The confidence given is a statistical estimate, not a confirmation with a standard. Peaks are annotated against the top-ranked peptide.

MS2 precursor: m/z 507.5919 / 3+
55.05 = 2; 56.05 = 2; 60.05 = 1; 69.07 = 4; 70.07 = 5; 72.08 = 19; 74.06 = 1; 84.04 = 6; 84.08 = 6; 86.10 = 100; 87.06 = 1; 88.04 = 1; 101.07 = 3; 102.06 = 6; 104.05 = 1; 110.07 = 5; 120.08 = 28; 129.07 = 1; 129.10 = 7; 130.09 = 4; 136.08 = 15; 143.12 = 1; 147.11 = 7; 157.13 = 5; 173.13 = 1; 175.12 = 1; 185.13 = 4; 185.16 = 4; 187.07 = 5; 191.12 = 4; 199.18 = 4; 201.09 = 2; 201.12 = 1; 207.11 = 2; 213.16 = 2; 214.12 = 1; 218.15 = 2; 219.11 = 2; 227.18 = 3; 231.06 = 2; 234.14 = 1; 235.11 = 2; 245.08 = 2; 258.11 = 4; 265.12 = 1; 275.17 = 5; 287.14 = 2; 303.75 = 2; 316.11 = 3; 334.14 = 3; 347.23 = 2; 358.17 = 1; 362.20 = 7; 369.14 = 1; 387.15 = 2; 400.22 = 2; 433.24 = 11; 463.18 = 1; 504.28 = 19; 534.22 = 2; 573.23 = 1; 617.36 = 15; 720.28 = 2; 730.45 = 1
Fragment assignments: 147.11 [y1 +K], 74.06 [y1^2], 218.15 [y2 +A], 275.17 [y3 +G], 362.20 [y4 +S], 433.24 [y5 +A], 504.28 [y6 +A], 617.36 [y7 +L], 730.45 [y8 +I], 219.11 [b2 +FA], 334.14 [b3 +D], 463.18 [b4 +E], 534.22 [b5 +A], 720.28 [b7 +GE], 129.10 [y1-H2O], 130.09 [y1-NH3], 201.12 [y2-NH3], 573.23 [b6-H2O], 191.12 [a2], 101.07 [int. AG-CO], 129.07 [int. AG], 157.13 [int. AI-CO], 185.13 [int. AI], 187.07 [int. AD], 199.18 [int. IL-CO], 201.09 [int. EA], 227.18 [int. IL], 245.08 [int. DE], 258.11 [int. EAG], 287.14 [int. AASG], 316.11 [int. ADE], 387.15 [int. ADEA], 60.05 [Imm-S], 84.04 [Imm-E-H2O], 84.08 [Imm-K-NH3], 86.10 [Imm-L/I], 88.04 [Imm-D], 102.06 [Imm-E], 120.08 [Imm-F]
Best match: FADEAGEAILAASGAK - 0.99
Mods: none | Molecular formula: C66H105N17O24 | Theoretical neutral mass: 1519.7518 Da | Matched intensity: 78% | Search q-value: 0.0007 | Measured neutral mass: 1519.754 Da

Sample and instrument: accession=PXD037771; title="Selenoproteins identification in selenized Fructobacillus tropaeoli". The sample comes from Fructobacillus tropaeoli. Conditions of this sample: strain: CRL 2034; material: cell-free extract; medium: MRSf; time: 24 h growth; extract: size-exclusion chromatography selenium peak fraction, trypsin digest. enzyme=trypsin. Mass spectrometer Q Exactive HF, fragmentation HCD.